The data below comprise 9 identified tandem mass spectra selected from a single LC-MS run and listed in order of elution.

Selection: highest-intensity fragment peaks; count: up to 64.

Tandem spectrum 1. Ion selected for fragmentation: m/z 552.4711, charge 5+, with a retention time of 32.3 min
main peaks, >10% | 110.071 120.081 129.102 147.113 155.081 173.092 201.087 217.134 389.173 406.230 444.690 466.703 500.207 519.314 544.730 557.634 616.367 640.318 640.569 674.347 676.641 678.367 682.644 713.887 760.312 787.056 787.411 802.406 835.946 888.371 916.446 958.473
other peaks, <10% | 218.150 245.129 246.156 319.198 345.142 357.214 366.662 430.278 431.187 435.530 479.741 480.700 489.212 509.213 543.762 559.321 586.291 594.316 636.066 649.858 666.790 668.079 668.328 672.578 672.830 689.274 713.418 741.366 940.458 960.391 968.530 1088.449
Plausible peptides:
1. AEAQHNDGHQPFAGSSRPASPPLSTAK [high]
Annotated peaks:
- 110.071: Imm-H
- 120.081: Imm-F
- 129.102: y1-H2O
- 147.113: y1
- 173.092: a2
- 201.087: b2
- 217.134: int PF-CO
- 218.150: y2
- 245.129: int PF
- 319.198: y3
- 357.214: y7++
- 406.230: y4
- 480.700: b9++
- 519.314: y5
- 544.730: b10++
- 557.634: y17+++
- 616.367: y6
- 649.858: y13++
- 666.790: b12++
- 678.367: y14++
- 682.644: b20+++
- 713.418: y7
- 713.887: y15++
- 741.366: y22+++
- 787.056: y23+++
- 835.946: y17++
- 960.391: b9
- 1088.449: b10

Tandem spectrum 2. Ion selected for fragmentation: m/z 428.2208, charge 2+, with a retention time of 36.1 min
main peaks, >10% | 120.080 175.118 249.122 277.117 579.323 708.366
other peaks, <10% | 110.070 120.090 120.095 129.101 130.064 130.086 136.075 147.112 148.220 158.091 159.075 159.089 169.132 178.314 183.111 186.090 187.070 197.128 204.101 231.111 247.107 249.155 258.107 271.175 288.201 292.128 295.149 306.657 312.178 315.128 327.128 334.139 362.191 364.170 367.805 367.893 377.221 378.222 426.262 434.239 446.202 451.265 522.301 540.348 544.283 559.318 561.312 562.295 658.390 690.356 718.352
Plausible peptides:
1. FEGAYIR [high]
Annotated peaks:
- 120.080: Imm-F
- 136.075: Imm-Y
- 158.091: y1-NH3
- 159.075: int EG-CO
- 175.118: y1
- 187.070: int EG
- 249.122: a2
- 258.107: int EGA
- 271.175: y2-NH3
- 277.117: b2
- 288.201: y2
- 292.128: int GAY
- 334.139: b3
- 434.239: y3-NH3
- 451.265: y3
- 522.301: y4
- 562.295: y5-NH3
- 579.323: y5
- 690.356: y6-H2O
- 708.366: y6

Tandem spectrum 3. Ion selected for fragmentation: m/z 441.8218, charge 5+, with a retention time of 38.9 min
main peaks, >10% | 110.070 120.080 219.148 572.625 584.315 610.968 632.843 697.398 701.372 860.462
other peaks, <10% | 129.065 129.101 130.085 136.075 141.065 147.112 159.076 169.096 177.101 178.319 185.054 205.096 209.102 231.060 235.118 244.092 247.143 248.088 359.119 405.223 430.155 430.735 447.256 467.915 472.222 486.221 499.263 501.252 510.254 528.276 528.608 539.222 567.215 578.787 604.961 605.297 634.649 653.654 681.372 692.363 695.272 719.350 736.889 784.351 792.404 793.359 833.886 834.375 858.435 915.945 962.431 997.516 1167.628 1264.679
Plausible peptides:
1. VFGADDQAHPAVHYLHNSVK [high]
Annotated peaks:
- 110.070: Imm-H
- 120.080: Imm-F
- 129.065: int GA
- 129.101: y1-H2O
- 130.085: y1-NH3
- 136.075: Imm-Y
- 147.112: y1
- 169.096: int PA
- 177.101: int FG-CO
- 205.096: int FG
- 209.102: int AH
- 219.148: a2
- 231.060: int DD
- 235.118: int HP
- 244.092: int DQ
- 247.143: b2
- 359.119: int DDQ
- 405.223: int HPAV
- 430.155: int ADDQ
- 430.735: y7++
- 447.256: y4
- 467.915: y12+++
- 472.222: b5-H2O
- 499.263: y8++
- 572.625: y15+++
- 584.315: y5
- 610.968: y16+++
- 632.843: y11++
- 634.649: y17+++
- 653.654: y18+++
- 681.372: int PAVHYL
- 692.363: y12-H2O++
- 697.398: y6
- 701.372: y12++
- 736.889: y13++
- 792.404: y14-NH3++
- 858.435: y15++
- 860.462: y7
- 915.945: y16++
- 997.516: y8
- 1167.628: y10
- 1264.679: y11

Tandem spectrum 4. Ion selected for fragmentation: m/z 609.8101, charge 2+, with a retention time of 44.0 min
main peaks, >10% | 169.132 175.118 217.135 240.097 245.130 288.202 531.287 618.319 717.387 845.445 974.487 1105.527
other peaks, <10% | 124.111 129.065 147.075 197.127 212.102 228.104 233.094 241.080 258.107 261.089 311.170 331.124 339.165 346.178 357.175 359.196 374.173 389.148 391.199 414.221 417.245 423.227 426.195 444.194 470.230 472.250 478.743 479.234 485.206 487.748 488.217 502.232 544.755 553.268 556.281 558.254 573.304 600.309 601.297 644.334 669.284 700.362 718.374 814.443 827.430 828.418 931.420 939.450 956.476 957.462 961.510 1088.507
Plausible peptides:
1. LMEQVSNEIR [high]
Annotated peaks:
- 175.118: y1
- 217.135: a2
- 233.094: int ME-CO
- 240.097: int EQ-H2O
- 245.130: b2
- 258.107: int EQ
- 261.089: int ME
- 288.202: y2
- 331.124: int SNE
- 339.165: int EQV-H2O
- 346.178: a3
- 357.175: int EQV
- 359.196: y6++
- 374.173: b3
- 389.148: int MEQ
- 414.221: y7-H2O++
- 417.245: y3
- 423.227: y7++
- 478.743: y8-H2O++
- 479.234: y8-NH3++
- 485.206: b4-NH3
- 487.748: y8++
- 488.217: int MEQV
- 502.232: b4
- 531.287: y4
- 544.755: y9-NH3++
- 553.268: y9++
- 573.304: a5
- 600.309: y5-H2O
- 601.297: b5
- 618.319: y5
- 700.362: y6-NH3
- 717.387: y6
- 827.430: y7-H2O
- 828.418: y7-NH3
- 845.445: y7
- 931.420: b8
- 956.476: y8-H2O
- 957.462: y8-NH3
- 974.487: y8
- 1088.507: y9-NH3
- 1105.527: y9

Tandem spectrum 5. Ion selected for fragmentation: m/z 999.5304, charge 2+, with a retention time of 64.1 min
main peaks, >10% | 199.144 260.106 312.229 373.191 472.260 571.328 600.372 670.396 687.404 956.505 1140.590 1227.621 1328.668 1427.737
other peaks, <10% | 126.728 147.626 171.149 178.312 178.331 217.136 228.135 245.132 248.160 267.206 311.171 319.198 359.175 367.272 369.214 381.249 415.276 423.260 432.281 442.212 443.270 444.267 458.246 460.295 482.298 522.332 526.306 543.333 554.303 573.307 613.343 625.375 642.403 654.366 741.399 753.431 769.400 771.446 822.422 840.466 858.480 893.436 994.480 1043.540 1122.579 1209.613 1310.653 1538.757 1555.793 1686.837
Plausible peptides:
1. VVLMQVTSPSPGDSPALATK [high]
Annotated peaks:
- 171.149: a2
- 199.144: b2
- 217.136: int LM-CO
- 228.135: int QV
- 245.132: int LM
- 248.160: y2
- 260.106: int MQ
- 312.229: b3
- 319.198: y3
- 359.175: int MQV
- 369.214: int SPAL
- 373.191: int LMQ
- 415.276: a4
- 432.281: y4
- 443.270: b4
- 472.260: int VLMQ
- 543.333: a5
- 554.303: b5-NH3
- 571.328: b5
- 600.372: y6
- 642.403: a6
- 670.396: b6
- 687.404: y7
- 753.431: b7-H2O
- 769.400: y16-H2O++
- 771.446: b7
- 840.466: b8-H2O
- 858.480: b8
- 956.505: y10
- 1043.540: y11
- 1122.579: b11-NH3
- 1140.590: y12
- 1209.613: y13-H2O
- 1227.621: y13
- 1310.653: y14-H2O
- 1328.668: y14
- 1427.737: y15
- 1538.757: y16-NH3
- 1555.793: y16
- 1686.837: y17

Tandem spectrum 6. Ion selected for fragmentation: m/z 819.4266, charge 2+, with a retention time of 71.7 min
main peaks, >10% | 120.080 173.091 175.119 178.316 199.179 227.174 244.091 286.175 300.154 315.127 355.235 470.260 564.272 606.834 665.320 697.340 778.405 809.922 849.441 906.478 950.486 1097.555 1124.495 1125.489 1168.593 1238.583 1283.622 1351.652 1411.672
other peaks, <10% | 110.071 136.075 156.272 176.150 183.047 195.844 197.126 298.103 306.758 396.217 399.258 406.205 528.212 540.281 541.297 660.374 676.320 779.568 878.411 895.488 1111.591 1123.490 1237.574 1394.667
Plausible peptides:
1. LIQDAFTALTGTGSSR [high]
Annotated peaks:
- 120.080: Imm-F
- 173.091: int TA
- 175.119: y1
- 199.179: a2
- 227.174: b2
- 244.091: int QD
- 286.175: int TAL
- 315.127: int QDA
- 355.235: b3
- 406.205: y4
- 470.260: b4
- 540.281: y11-H2O++
- 541.297: b5
- 564.272: y6
- 665.320: y7
- 697.340: y14-H2O++
- 778.405: y8
- 849.441: y9
- 950.486: y10
- 1097.555: y11
- 1168.593: y12
- 1283.622: y13
- 1411.672: y14

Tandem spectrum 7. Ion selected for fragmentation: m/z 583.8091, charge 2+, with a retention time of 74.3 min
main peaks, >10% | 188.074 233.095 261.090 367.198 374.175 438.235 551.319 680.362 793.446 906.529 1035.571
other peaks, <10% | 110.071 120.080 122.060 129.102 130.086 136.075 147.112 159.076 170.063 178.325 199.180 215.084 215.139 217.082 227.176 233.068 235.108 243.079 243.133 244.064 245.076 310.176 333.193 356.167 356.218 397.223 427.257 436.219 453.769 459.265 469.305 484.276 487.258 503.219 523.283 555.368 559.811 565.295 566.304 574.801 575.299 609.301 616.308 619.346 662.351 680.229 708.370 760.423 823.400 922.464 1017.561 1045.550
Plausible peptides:
1. MELLELAGYK [high]
Annotated peaks:
- 129.102: y1-H2O
- 130.086: y1-NH3
- 136.075: Imm-Y
- 147.112: y1
- 199.180: int LL-CO
- 215.139: int EL-CO
- 227.176: int LL
- 233.095: a2
- 243.079: b2-H2O
- 243.133: int EL
- 261.090: b2
- 310.176: y2
- 356.167: b3-H2O
- 356.218: int ELL
- 367.198: y3
- 374.175: b3
- 397.223: y7++
- 427.257: int LELA
- 438.235: y4
- 453.769: y8++
- 459.265: a4
- 469.305: int LLEL
- 487.258: b4
- 551.319: y5
- 574.801: precursor-H2O++
- 575.299: precursor-NH3++
- 616.308: b5
- 662.351: y6-H2O
- 680.362: y6
- 793.446: y7
- 906.529: y8
- 1017.561: y9-H2O
- 1035.571: y9

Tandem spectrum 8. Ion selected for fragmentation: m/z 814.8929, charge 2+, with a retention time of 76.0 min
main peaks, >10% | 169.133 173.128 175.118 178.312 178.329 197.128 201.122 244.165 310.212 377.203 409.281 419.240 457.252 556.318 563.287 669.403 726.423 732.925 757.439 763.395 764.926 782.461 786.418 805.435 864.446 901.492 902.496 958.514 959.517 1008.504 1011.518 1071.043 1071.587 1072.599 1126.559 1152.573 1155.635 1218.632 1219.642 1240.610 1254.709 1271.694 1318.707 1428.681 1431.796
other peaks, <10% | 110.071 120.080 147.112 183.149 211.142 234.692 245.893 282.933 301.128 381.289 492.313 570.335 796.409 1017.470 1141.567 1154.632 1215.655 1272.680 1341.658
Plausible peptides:
1. SLSTNDFTSLWTEK [fairly high]
Annotated peaks:
- 120.080: Imm-F
- 147.112: y1
- 173.128: a2
- 201.122: b2
- 377.203: y3
- 563.287: y4
- 763.395: y6
- 864.446: y7
- 1011.518: y8
- 1126.559: y9
- 1341.658: y11
- 1428.681: y12

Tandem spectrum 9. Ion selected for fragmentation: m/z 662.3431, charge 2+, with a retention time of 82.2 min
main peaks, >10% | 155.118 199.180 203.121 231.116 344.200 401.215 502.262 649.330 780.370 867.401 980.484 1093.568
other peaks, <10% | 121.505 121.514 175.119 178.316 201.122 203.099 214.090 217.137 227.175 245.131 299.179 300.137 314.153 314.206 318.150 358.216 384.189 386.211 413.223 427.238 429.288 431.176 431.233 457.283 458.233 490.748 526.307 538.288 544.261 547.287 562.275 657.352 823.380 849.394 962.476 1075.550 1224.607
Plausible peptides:
1. VMIISMFTPER [high]
Annotated peaks:
- 175.119: y1
- 199.180: int II-CO
- 201.122: int IS
- 203.121: a2
- 217.137: int MI-CO
- 227.175: int II
- 231.116: b2
- 245.131: int MI
- 314.206: int IIS
- 344.200: b3
- 358.216: int MII
- 384.189: y3-NH3
- 401.215: y3
- 429.288: a4
- 457.283: b4
- 490.748: y8++
- 502.262: y4
- 526.307: b5-H2O
- 538.288: y9-H2O++
- 547.287: y9++
- 649.330: y5
- 657.352: b6-H2O
- 780.370: y6
- 849.394: y7-H2O
- 867.401: y7
- 962.476: y8-H2O
- 980.484: y8
- 1075.550: y9-H2O
- 1093.568: y9
- 1224.607: y10

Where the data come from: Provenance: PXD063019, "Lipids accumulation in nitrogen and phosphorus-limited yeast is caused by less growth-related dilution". The study's record names Yarrowia lipolytica and Rhodotorula toruloides. Experimental condition: strain: IFO0880; material: cells; method: label-free data-dependent acquisition, Orbitrap Fusion Lumos. The protease here was trypsin. Fragmentation: HCD.